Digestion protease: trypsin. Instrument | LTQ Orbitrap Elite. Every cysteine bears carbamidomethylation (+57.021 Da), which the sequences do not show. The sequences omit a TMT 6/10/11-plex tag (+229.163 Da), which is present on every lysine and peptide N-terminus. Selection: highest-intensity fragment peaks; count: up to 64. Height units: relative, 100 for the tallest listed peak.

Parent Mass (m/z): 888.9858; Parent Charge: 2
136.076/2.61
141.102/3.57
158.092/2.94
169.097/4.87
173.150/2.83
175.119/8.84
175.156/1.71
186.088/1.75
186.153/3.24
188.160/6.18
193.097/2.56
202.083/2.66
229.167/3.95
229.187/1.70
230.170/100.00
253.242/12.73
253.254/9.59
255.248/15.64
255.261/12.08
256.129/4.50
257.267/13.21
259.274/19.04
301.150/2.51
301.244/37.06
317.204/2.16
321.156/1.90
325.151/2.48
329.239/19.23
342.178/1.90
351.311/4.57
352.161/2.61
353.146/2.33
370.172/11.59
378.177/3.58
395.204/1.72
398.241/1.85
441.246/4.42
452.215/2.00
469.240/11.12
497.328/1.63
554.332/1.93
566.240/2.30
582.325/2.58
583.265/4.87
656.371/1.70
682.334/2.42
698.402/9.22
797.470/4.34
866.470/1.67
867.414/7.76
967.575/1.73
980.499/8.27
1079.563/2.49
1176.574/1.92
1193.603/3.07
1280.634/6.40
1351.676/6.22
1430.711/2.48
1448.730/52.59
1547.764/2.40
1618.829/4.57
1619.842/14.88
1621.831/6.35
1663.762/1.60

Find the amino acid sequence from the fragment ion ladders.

The 2+ precursor at m/z 888.9858 corresponds to a neutral mass of 1775.957 Da.

The y-ion series, read from the C-terminus, with a start of 19.018 (water plus a proton):
y1 175.119: +156.101 = R
y3 395.204: +220.085 = a gap (could be G + Y, in either order)
y5 583.265: +188.061 = a gap (could be G + M, or S + T, in either order)
y6 682.334: +99.069 = V
y8 867.414: +185.080 = a gap (could be A + N, or G + Q, in either order)
y9 980.499: +113.085 = L/I
y10 1079.563: +99.064 = V
y11 1193.603: +114.040 = N
y12 1280.634: +87.031 = S
y13 1351.676: +71.042 = A
y14 1448.730: +97.054 = P
End of the y ladder to MH+: 328.23 = V with the terminal +229.16

b series, N-terminal residue first, counted from a proton (1.007):
b1 329.239: +328.232 = V with the terminal +229.16
b3 497.328: +168.089 = a gap (could be A + P, in either order)
b5 698.402: +201.074 = a gap (could be N + S, in either order)
b6 797.470: +99.068 = V
b8 967.575: +170.105 = a gap (could be A + V, or G + L/I, in either order)

From b 967.575, y 867.414 and the neutral mass: 57.02 = G
From b 967.575, y 682.334 and the neutral mass: 128.06 = Q

So far the sequence reads VPASNVLGQV(188.061 Da)(220.085 Da)R, with masses in place of the unread parts. L is written for L/I.

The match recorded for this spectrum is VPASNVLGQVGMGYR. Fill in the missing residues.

The gap of 188.061 is GM, calculated 188.062.
The gap of 220.085 is GY, calculated 220.085.
Calculated mass 1775.956 Da; observed 1775.957 Da.

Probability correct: 99%
Fragment ions:
- y1, 175.119
- y3, 395.204
- y5, 583.265
- y6, 682.334
- y8, 867.414
- y9, 980.499
- y10, 1079.563
- y11, 1193.603
- y12, 1280.634
- y13, 1351.676
- y14, 1448.730
- b1, 329.239
- b3, 497.328
- b5, 698.402
- b6, 797.470
- b8, 967.575
- y1-NH3, 158.092
- y2-NH3, 321.156
- y3-NH3, 378.177
- y5-NH3, 566.240
- y11-NH3, 1176.574
- y14-H2O, 1430.711
- a1, 301.244
- int PAS, 256.129
- int SNV, 301.150
- int GQVG, 342.178
- int PASN, 370.172
- int VLGQ, 398.241
- int PASNV, 469.240
- int PASNVL, 582.325
- imm. Y, 136.076
- whole tag, 230.170